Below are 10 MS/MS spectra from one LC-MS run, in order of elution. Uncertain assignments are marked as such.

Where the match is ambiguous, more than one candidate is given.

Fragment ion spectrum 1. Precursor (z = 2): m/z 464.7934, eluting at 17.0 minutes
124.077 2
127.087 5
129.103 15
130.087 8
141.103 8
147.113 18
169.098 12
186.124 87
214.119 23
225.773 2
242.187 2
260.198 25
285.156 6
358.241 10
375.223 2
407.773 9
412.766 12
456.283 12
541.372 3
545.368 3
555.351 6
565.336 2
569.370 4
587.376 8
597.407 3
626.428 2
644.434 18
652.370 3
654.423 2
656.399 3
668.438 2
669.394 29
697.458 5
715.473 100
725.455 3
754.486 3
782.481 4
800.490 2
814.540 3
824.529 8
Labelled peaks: 147.113 -> y1 +K, 260.198 -> y2 +L, 375.223 -> y3 +D, 545.368 -> y4 +K(me3), 644.434 -> y5 +V, 715.473 -> y6 +A, 358.241 -> y6^2, 814.540 -> y7 +V, 407.773 -> y7^2, 214.119 -> b2 +NV, 285.156 -> b3 +A, 669.394 -> b6 +VK(me3)D, 782.481 -> b7 +L, 129.103 -> y1-H2O, 130.087 -> y1-NH3, 242.187 -> y2-H2O, 626.428 -> y5-H2O, 697.458 -> y6-H2O, 652.370 -> b6-NH3, 186.124 -> a2, 754.486 -> a7, 456.283 -> p-NH3^2
Sequence: NVAVK(me3)DLK, probability 90%
Molecular formula: C42H77N11O12 | Bond coverage: 7 of 7 | Neutral mass: 927.572 Da | Order not shown by the fragments: none

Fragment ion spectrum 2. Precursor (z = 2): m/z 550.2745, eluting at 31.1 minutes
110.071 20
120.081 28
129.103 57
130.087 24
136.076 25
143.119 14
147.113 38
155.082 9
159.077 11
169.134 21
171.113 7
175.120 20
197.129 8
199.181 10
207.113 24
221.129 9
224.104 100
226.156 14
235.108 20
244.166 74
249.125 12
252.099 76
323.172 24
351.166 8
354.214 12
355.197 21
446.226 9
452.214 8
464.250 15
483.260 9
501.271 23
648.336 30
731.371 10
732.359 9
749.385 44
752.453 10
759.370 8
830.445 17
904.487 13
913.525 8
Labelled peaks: 147.113 -> y1 +K, 244.166 -> y2 +P, 501.271 -> y4 +EQ, 648.336 -> y5 +F, 749.385 -> y6 +T, 252.099 -> b3 +D(-h2o)GP, 351.166 -> b4 +V, 452.214 -> b5 +T, 129.103 -> y1-H2O, 130.087 -> y1-NH3, 226.156 -> y2-H2O, 354.214 -> y3-H2O, 355.197 -> y3-NH3, 483.260 -> y4-H2O, 731.371 -> y6-H2O, 732.359 -> y6-NH3, 830.445 -> y7-H2O, 464.250 -> y8-H2O^2, 224.104 -> a3, 323.172 -> a4, 155.082 -> int GP, 169.134 -> int PV-CO, 197.129 -> int PV, 221.129 -> int TF-CO, 249.125 -> int TF, 120.081 -> imm(F)
Sequence: D(-h2o)GPVTFEQPK, probability 40%; else DGPVT(-h2o)FEQPK, probability 5%; else none of these, probability 55%
Neutral mass: 1098.534 Da

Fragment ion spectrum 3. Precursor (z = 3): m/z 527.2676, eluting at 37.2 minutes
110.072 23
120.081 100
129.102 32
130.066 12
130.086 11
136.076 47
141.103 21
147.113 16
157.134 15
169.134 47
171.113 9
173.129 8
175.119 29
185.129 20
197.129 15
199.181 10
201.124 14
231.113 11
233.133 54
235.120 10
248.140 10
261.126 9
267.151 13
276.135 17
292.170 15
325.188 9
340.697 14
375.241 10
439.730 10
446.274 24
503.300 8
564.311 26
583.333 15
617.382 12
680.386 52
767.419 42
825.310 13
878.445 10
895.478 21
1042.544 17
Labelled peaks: 175.119 -> y1 +R, 446.274 -> y4 +ASL, 583.333 -> y5 +H, 292.170 -> y5^2, 680.386 -> y6 +P, 340.697 -> y6^2, 767.419 -> y7 +S, 895.478 -> y8 +Q, 1042.544 -> y9 +F, 261.126 -> b2 +M(ox)L, 878.445 -> y8-NH3, 439.730 -> y8-NH3^2, 197.129 -> b2-CH4SO, 325.188 -> b3-CH4SO, 233.133 -> a2, 173.129 -> int SL-CO, 201.124 -> int SL, 235.120 -> int PH, 248.140 -> int QF-CO, 276.135 -> int QF, 110.072 -> imm(H), 120.081 -> imm(F)
Sequence: M(ox)LQFFQSPHASLR via the M+2 peak, probability 98%
Molecular formula: C71H108N20O19S | Bond coverage: 8 of 12 | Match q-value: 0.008 | Neutral mass: 1578.781 Da (M+2 peak) | Order not shown by the fragments: M1-L2, Q3-F4, A10-L12

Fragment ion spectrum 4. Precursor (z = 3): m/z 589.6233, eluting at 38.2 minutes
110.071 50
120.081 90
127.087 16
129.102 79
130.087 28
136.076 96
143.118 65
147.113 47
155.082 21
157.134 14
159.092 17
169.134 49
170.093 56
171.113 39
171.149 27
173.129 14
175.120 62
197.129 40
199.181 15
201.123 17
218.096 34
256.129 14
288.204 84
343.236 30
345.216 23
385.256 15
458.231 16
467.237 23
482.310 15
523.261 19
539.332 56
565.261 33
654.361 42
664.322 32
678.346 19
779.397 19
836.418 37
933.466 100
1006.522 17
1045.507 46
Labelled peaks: 175.120 -> y1 +R, 288.204 -> y2 +L, 385.256 -> y3 +P, 482.310 -> y4 +P, 539.332 -> y5 +G, 654.361 -> y6 +D, 120.081 -> imm(F), 136.076 -> imm(Y)
Sequence: KMEQFYEGVDGPPLR via the M+1 peak, probability 99%
Molecular formula: C79H120N20O24S | Bond coverage: 6 of 14 | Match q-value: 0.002 | Neutral mass: 1765.848 Da (M+1 peak) | Order not shown by the fragments: K1-V9

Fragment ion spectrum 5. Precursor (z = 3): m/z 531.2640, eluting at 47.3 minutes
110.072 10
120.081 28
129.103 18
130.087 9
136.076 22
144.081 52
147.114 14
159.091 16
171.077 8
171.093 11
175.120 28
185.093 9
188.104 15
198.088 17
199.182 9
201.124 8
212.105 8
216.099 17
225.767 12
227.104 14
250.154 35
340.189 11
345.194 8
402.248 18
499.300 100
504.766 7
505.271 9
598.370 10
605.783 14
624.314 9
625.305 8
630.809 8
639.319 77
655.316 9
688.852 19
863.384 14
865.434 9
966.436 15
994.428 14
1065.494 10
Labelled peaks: 175.120 -> y1 +R, 402.248 -> y4 +GGI, 499.300 -> y5 +P, 250.154 -> y5^2, 598.370 -> y6 +V, 639.319 -> y13^2, 688.852 -> y14^2 +V, 216.099 -> b2 +NT, 863.384 -> b9, 994.428 -> b10 +M, 630.809 -> y13-NH3^2, 198.088 -> b2-H2O, 188.104 -> a2, 966.436 -> a10, 201.124 -> int TV, 212.105 -> int PGG
Sequence: NTVPGDVSAMVPGGIR + a sodium ion in place of a proton (+21.982 Da) (site open), probability 40%; else none of these, probability 60%
Neutral mass: 1590.770 Da

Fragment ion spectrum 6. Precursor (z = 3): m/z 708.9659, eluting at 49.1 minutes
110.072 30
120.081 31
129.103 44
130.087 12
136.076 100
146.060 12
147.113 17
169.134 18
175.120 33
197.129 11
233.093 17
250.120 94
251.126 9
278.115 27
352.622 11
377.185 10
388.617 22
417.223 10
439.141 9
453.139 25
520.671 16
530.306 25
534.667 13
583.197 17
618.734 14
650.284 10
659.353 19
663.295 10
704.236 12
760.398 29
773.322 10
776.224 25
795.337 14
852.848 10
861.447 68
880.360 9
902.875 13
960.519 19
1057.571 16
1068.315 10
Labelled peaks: 175.120 -> y1 +R, 417.223 -> y3 +QN, 530.306 -> y4 +L, 659.353 -> y5 +E, 760.398 -> y6 +T, 861.447 -> y7 +T, 960.519 -> y8 +V, 1057.571 -> y9 +P, 278.115 -> b2 +NY, 377.185 -> b3 +V, 776.224 -> b6 +D(ca)MD, 250.120 -> a2, 169.134 -> int PV-CO, 197.129 -> int PV, 136.076 -> imm(Y)
Sequence: NYVDMDEYPVTTELQNR with a calcium ion in place of two protons (+37.947 Da) (unlocalised), probability 90%
Neutral mass: 2123.876 Da

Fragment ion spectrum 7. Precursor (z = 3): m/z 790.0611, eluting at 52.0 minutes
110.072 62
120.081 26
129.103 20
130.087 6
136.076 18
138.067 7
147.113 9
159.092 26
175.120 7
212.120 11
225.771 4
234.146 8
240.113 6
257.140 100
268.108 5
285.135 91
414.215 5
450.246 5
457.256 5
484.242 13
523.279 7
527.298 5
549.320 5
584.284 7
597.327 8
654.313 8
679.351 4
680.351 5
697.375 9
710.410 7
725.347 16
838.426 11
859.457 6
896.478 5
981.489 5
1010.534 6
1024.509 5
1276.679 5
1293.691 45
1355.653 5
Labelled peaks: 147.113 -> y1 +K, 654.313 -> y6, 725.347 -> y7 +A, 838.426 -> y8 +L, 1024.509 -> y9 +W, 450.246 -> b4, 549.320 -> b5 +V, 859.457 -> b7 +YF, 129.103 -> y1-H2O, 130.087 -> y1-NH3, 240.113 -> y4-NH3^2, 110.072 -> imm(H), 120.081 -> imm(F), 136.076 -> imm(Y), 159.092 -> imm(W)
Sequence: VVNHVYFSPDGQWLASASFDK via the M+1 peak, probability 90%
Molecular formula: C110H155N27O32 | Bond coverage: 8 of 20 | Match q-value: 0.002 | Neutral mass: 2367.161 Da (M+1 peak) | Order not shown by the fragments: V1-H4, Y6-F7, S8-Q12, S16-D20

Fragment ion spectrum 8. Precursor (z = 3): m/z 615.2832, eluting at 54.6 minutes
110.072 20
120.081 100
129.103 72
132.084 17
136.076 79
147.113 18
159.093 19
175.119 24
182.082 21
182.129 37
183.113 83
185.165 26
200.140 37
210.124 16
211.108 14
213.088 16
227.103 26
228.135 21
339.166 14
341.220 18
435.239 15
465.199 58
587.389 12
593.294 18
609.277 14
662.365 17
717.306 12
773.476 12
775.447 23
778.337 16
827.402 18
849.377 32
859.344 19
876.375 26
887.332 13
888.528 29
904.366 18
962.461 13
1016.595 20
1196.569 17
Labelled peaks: 147.113 -> y1 +K, 228.135 -> b3 +GLG, 341.220 -> b4 +L, 962.461 -> b9, 129.103 -> y1-H2O, 159.093 -> y3-H2O^2, 210.124 -> b3-H2O, 717.306 -> b7-H2O, 200.140 -> a3, 609.277 -> p-H2O^3
Sequence: GLGLNEEVQPSM(ox)ESSTK and a sodium ion in place of a proton (+21.982 Da), position not fixed by the fragments, probability 35%; else none of these, probability 65%
Neutral mass: 1842.828 Da

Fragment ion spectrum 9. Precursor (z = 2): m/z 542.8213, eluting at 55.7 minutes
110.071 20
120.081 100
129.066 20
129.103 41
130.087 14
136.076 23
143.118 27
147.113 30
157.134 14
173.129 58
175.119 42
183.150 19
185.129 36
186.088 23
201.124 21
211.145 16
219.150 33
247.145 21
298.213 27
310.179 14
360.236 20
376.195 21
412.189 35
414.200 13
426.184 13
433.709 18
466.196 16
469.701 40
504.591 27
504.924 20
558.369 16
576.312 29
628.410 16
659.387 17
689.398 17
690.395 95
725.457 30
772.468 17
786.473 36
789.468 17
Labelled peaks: 147.113 -> y1 +K, 786.473 -> y7, 129.066 -> b2 +GA, 186.088 -> b3 +G, 414.200 -> b5 +LD, 129.103 -> y1-H2O, 130.087 -> y1-NH3
Sequence: GAGLDIANLLK, probability 90%
Molecular formula: C48H85N13O15 | Bond coverage: 5 of 10 | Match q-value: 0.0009 | Neutral mass: 1083.628 Da | Order not shown by the fragments: G1-A2, I6-L10

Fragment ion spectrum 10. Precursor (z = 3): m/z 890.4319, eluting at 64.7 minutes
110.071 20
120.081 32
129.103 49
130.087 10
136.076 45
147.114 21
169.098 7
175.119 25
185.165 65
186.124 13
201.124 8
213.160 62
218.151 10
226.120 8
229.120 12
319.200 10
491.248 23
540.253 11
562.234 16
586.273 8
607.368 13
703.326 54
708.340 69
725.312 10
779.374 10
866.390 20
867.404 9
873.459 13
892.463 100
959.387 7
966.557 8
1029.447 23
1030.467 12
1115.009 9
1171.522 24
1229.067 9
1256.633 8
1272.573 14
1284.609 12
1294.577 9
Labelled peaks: 147.114 -> y1 +K, 218.151 -> y2 +A, 319.200 -> y3 +T, 491.248 -> y5 +GD, 703.326 -> y7 +PD, 866.390 -> y8 +Y, 1029.447 -> y9 +Y, 1272.573 -> y12 +GSV, 1115.009 -> y21^2, 1229.067 -> y23^2 +VE, 213.160 -> b2 +IV, 1171.522 -> b11, 1284.609 -> b12 +I, 129.103 -> y1-H2O, 130.087 -> y1-NH3, 201.124 -> y2-NH3, 185.165 -> a2, 229.120 -> int VE, 120.081 -> imm(F), 136.076 -> imm(Y)
Sequence: IVVEGTDSFSNIIGSVYYPDGDTAK and a sodium ion in place of a proton (+21.982 Da), position not fixed by the fragments, probability 90%
Neutral mass: 2668.274 Da

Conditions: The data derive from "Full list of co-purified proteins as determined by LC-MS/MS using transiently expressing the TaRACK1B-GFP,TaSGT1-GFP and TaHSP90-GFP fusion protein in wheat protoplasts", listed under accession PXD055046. Derived from Triticum aestivum. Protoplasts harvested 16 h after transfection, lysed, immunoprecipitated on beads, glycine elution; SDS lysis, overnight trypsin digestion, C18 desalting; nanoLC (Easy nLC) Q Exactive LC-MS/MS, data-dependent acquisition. Recorded for this sample: material: protoplasts; genotype: transient expression of TaSGT1-GFP; treatment: bait TaSGT1-GFP; time: 16 h after transfection; extract: immunoprecipitation eluate. The proteins had been digested by trypsin. Fragmented using HCD.